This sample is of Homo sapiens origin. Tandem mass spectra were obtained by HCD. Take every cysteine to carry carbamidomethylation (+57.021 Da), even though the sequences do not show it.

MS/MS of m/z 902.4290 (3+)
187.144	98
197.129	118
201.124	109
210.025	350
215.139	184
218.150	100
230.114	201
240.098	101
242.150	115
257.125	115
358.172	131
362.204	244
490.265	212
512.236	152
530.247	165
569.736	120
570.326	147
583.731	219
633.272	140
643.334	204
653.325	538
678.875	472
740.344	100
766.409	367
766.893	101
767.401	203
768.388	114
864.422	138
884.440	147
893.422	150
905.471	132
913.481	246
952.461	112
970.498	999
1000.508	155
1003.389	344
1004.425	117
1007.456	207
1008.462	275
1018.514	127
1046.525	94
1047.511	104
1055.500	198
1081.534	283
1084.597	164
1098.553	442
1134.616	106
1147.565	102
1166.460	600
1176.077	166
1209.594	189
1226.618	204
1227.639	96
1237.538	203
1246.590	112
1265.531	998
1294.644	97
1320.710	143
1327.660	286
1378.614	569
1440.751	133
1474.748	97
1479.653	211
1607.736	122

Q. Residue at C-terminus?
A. Lysine, K.

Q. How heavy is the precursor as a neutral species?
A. Result 2704.265 Da; calc: (m/z − 1.00728) × 3.

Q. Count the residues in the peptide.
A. Its length is 23 residues.

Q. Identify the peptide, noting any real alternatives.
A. DSEEERQEYVLTQQGFIYQGSAK (99%)

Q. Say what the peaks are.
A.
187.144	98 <internal LT-CO>
197.129	118 <internal LT-H2O>
201.124	109 <y2-NH3>
210.025	350 <unassigned>
215.139	184 <internal LT>
218.150	100 <y2>
230.114	201 <internal TQ>
240.098	101 <unassigned>
242.150	115 <unassigned>
257.125	115 <internal QQ>
358.172	131 <internal TQQ>
362.204	244 <y4>
490.265	212 <y5>
512.236	152 <unassigned>
530.247	165 <unassigned>
569.736	120 <unassigned>
570.326	147 <unassigned>
583.731	219 <b9++>
633.272	140 <b10++>
643.334	204 <unassigned>
653.325	538 <y6>
678.875	472 <unassigned>
740.344	100 <b12++>
766.409	367 <y7>
766.893	101 <unassigned>
767.401	203 <unassigned>
768.388	114 <unassigned>
864.422	138 <unassigned>
884.440	147 <unassigned>
893.422	150 <unassigned>
905.471	132 <unassigned>
913.481	246 <y8>
952.461	112 <unassigned>
970.498	999 <y9>
1000.508	155 <unassigned>
1003.389	344 <b8>
1004.425	117 <unassigned>
1007.456	207 <unassigned>
1008.462	275 <unassigned>
1018.514	127 <unassigned>
1046.525	94 <unassigned>
1047.511	104 <unassigned>
1055.500	198 <unassigned>
1081.534	283 <y10-NH3>
1084.597	164 <unassigned>
1098.553	442 <y10>
1134.616	106 <unassigned>
1147.565	102 <unassigned>
1166.460	600 <b9>
1176.077	166 <unassigned>
1209.594	189 <y11-NH3>
1226.618	204 <y11>
1227.639	96 <unassigned>
1237.538	203 <a10>
1246.590	112 <unassigned>
1265.531	998 <b10>
1294.644	97 <unassigned>
1320.710	143 <unassigned>
1327.660	286 <y12>
1378.614	569 <b11>
1440.751	133 <y13>
1474.748	97 <unassigned>
1479.653	211 <b12>
1607.736	122 <b13>

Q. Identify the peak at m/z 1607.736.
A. The peak at m/z 1607.736 is b13: the first 13 residues (DSEEERQEYVLTQ), charge 1+.

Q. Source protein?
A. Protein-glutamine gamma-glutamyltransferase 2 (TGM2, P21980), residues 151 to 173.

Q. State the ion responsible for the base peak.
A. Assignment for m/z 970.498: y9, i.e. the last 9 residues (GFIYQGSAK), charge 1+.